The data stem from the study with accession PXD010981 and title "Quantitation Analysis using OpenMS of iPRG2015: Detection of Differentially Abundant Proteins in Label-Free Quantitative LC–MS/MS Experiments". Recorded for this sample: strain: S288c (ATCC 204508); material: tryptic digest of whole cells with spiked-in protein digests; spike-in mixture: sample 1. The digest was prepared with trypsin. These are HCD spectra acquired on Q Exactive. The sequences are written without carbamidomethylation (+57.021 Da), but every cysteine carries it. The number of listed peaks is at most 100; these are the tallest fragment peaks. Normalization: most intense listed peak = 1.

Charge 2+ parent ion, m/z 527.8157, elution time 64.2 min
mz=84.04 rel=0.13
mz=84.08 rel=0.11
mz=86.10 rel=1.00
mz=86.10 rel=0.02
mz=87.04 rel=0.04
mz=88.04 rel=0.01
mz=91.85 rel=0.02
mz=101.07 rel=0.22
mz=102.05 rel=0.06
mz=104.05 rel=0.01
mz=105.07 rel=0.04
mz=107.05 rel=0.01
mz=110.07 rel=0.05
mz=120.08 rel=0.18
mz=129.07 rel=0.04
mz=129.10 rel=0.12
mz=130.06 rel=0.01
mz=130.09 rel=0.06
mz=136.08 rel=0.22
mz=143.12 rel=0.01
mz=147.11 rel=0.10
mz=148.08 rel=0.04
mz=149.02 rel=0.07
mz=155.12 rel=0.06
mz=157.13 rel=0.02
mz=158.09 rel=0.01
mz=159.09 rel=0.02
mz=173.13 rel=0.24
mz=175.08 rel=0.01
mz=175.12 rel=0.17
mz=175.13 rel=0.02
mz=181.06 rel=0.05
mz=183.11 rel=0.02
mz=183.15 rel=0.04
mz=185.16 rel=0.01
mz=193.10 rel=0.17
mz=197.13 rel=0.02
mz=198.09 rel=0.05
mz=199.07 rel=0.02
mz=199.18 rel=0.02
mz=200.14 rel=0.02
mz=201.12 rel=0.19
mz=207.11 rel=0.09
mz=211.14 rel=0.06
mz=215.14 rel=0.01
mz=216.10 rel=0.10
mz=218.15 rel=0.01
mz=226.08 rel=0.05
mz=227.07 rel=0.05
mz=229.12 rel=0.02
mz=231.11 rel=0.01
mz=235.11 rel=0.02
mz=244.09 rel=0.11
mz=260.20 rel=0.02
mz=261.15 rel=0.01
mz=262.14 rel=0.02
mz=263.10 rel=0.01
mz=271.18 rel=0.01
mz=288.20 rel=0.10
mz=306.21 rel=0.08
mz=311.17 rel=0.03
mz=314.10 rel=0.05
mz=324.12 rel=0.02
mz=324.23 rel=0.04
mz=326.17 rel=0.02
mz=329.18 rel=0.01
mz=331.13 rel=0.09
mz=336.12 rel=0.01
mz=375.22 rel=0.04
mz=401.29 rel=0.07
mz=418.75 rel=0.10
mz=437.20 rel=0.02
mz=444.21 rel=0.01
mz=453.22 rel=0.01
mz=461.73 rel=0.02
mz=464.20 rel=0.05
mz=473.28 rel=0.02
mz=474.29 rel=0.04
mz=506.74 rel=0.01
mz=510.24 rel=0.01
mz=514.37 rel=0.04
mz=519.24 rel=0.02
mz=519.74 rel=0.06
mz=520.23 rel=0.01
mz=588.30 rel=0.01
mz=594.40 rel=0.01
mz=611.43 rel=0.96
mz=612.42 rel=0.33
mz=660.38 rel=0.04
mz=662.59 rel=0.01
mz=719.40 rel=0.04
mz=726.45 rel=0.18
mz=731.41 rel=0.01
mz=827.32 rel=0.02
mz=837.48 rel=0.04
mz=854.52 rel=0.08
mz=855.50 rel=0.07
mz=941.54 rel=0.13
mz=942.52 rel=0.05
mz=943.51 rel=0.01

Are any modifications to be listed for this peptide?
No, none.

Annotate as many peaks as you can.
175.12 y1+ +R, 288.20 y2+ +I, 401.29 y3+ +I, 514.37 y4+ +L, 611.43 y5+ +P, 306.21 y5++, 726.45 y6+ +D, 854.52 y7+ +Q, 941.54 y8+ +S, 201.12 b2+ +LS, 329.18 b3+ +Q, 444.21 b4+ +D, 158.09 y1-NH3+, 271.18 y2-NH3+, 594.40 y5-NH3+, 837.48 y7-NH3+, 418.75 y7-H2O++, 183.11 b2-H2O+, 311.17 b3-H2O+, 173.13 a2+, 183.15 internal PL-CO, 198.09 internal SQ-H2O, 211.14 internal PL, 216.10 internal SQ, 244.09 internal QD, 324.23 internal PLI, 326.17 internal DPL, 331.13 internal SQD, 84.04 Imm-Q-NH3, 86.10 Imm-L/I, 88.04 Imm-D, 101.07 Imm-Q

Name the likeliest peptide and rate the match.
LSQDPLIIR
Probability correct: 99%
Other possibilities: none